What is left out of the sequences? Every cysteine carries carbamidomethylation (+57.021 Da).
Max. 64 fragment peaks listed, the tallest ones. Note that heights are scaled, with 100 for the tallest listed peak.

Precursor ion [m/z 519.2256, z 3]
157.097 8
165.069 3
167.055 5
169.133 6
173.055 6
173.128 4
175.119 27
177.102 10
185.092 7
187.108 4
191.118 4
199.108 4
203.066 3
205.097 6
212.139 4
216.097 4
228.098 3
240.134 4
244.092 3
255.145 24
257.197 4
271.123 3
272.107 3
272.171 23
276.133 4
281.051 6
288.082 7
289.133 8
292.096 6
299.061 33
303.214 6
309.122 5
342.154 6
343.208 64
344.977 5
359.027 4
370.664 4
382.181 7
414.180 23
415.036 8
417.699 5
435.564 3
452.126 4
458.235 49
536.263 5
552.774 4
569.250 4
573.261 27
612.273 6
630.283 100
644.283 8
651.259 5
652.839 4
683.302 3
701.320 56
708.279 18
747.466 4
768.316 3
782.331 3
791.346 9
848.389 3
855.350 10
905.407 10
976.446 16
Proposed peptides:
1. SGM[Oxidation]CKAGFAGDDAPR [secure]
PTMs: oxidation on M3 | Elemental formula: C62H98N20O23S2 | Cleavages seen: 12 of 14 | Termini: one end was not made by the enzyme | Order not fixed by the main ion series: S1-M3
Fragment annotation: y1 = 175.12, y2 = 272.17, y3 = 343.21, y4 = 458.24, y5 = 573.26, y6 = 630.28, y7 = 701.32, y8 = 848.39, y9 = 905.41, y10 = 976.45, y11^2 = 552.77, b3 = 292.10, b4 = 452.13, b6 = 651.26, b7 = 708.28, b8 = 855.35, y2-NH3 = 255.15, y6-H2O = 612.27, b3-CH4SO = 228.10, b7-CH4SO = 644.28, b8-CH4SO = 791.35, internal-GD = 173.06, internal-GF-CO = 177.10, internal-GF = 205.10, internal-AGD = 244.09, internal-AGF = 276.13, internal-GDD = 288.08, internal-CK = 289.13

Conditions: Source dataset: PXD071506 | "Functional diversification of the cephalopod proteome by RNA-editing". Organisms in this study: Homo sapiens and Doryteuthis pealeii. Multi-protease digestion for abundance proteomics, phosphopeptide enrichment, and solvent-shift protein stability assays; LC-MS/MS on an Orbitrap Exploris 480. The protease used was trypsin. Mass spectrometer Orbitrap Exploris 480, fragmentation HCD.